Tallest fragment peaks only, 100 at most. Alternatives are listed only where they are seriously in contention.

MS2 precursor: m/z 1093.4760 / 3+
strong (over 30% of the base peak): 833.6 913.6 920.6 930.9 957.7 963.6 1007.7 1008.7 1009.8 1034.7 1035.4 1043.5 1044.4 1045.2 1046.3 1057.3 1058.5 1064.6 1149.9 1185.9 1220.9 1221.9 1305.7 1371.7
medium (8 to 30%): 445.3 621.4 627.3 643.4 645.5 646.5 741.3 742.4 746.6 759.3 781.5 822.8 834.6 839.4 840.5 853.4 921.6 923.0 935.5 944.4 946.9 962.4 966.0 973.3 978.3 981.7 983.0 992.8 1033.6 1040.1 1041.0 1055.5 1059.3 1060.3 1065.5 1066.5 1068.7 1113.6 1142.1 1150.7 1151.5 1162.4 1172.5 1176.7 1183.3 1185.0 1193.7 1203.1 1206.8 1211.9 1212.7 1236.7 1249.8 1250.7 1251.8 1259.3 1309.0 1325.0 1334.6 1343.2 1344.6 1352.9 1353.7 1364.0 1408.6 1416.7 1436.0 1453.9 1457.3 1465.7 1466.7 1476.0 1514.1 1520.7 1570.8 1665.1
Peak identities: 1149.9 (y20^2) | 1220.9 (y22^2) | 1007.7 (y10) | 1064.6 (b11-18) | 833.6 (y8) | 920.6 (y9) | 913.6 (y16^2) | 963.6 (b10-18) | 1008.7 (y10+i) | 1034.7 (y18^2) | 957.7 (b18^2) | 839.4 (b8) | 1193.7 (b12-18) | 1211.9 (b12 or y22-18^2) | 978.3 (y17^2) | 921.6 (y9+i) | 445.3 (y4) | 1185.0 (y21^2) | 645.5 (y6) | 1453.9 (b14) | 981.7 (b10) | 1065.5 (b11-18+i) | 621.4 (b6-18) | 746.6 (y7) | 840.5 (b8+i)
Top hit: FAGYVTSIAATELEDDDDDY(ph)SSSTSLLGQK (confidence 90%)
Mass error: -0.4 ppm
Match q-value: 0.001
Protein match: Splicing factor 3B subunit 1 (SF3B1, O75533)
Observed mass: 3277.406 Da
Stretches of unproven order: F1-I8, T11-E12, D19-Y20, S25-L26, L27-K30

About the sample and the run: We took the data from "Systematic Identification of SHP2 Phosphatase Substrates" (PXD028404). The sample was taken from Homo sapiens. The sample: strain: HEK293 SHP2 knockout; material: cells; genotype: SHP2 C459S/D425A substrate-trapping mutant; treatment: EGF; extract: global, PT66 phosphotyrosine antibody and PolyMAC enrichment. Protein digestion was performed with trypsin. Spectra were acquired by CID fragmentation; the instrument was LTQ Orbitrap Velos. Expect fragment mass errors of up to 0.5 m/z.